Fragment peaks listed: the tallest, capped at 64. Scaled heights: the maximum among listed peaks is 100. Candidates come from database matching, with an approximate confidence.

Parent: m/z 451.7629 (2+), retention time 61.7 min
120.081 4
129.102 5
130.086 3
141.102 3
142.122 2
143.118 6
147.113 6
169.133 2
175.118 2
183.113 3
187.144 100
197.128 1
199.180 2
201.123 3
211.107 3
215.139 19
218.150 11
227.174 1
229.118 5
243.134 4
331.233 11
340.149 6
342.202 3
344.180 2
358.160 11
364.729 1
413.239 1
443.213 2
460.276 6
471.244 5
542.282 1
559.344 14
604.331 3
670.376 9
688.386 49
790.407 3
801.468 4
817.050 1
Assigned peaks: 147.113 [y1 +K]; 218.150 [y2 +A]; 331.233 [y3 +I]; 460.276 [y4 +E]; 559.344 [y5 +V]; 688.386 [y6 +E]; 801.468 [y7 +L]; 215.139 [b2 +TL]; 344.180 [b3 +E]; 129.102 [y1-H2O]; 130.086 [y1-NH3]; 201.123 [y2-NH3]; 670.376 [y6-H2O]; 197.128 [b2-H2O]; 187.144 [a2]; 211.107 [internal-EV-H2O]; 229.118 [internal-EV]; 243.134 [internal-LE]; 340.149 [internal-EVE-H2O]; 342.202 [internal-LEV]; 358.160 [internal-EVE]; 413.239 [internal-VEIA]; 471.244 [internal-LEVE]
Putative peptide: TLEVEIAK
Certainty: confident, 99%
Alternatives: n/a
Modifications: none; Precursor error: -0.9 ppm; Matched intensity: 89%; Backbone bonds with an ion: 7 of 7; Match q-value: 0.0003; Order taken from the database: none

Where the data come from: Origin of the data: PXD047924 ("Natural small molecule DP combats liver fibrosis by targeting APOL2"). Sample species: Homo sapiens. Sample conditions: strain: LX-2; material: hepatic stellate cells (live-cell labeling); comparison: 10 µM DP-PT probe versus no-probe control. Enzyme used for proteolysis: trypsin. Instrument: Q Exactive (fragmentation by HCD).